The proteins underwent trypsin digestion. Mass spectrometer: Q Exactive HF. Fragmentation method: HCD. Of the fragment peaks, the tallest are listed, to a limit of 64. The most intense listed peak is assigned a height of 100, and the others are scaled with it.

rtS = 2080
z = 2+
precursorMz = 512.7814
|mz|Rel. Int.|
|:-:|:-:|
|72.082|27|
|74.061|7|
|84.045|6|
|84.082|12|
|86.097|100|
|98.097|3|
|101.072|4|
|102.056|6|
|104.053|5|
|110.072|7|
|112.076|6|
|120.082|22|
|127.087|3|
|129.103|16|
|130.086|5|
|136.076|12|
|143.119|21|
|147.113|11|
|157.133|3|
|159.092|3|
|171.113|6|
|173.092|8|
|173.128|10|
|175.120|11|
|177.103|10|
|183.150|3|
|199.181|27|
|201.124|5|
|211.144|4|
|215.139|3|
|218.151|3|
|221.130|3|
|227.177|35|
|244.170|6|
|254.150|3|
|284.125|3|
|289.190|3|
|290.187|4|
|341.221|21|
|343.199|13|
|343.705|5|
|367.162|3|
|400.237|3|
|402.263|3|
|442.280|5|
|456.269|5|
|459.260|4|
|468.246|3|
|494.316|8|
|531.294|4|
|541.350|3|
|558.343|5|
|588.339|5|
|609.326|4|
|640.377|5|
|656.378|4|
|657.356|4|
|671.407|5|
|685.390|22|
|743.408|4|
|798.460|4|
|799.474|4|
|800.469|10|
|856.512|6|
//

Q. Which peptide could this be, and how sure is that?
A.
#1 [+42.0106]-SGPTWLPPK: 99%

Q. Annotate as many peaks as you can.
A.
  74.06 imm(T)
  84.08 imm(K-NH3)
  86.10 imm(L/I)
  102.06 a1
  129.10 y1-H2O
  130.09 y1-NH3
  147.11 y1
  159.09 imm(W)
  244.17 y2
  284.13 b3
  341.22 y3
  367.16 b4-H2O
  640.38 y5

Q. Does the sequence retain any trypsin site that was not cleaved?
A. There are none.

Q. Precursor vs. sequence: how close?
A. We calculate m/z 512.7767, so the error is +9.1 ppm.

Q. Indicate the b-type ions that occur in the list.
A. b3.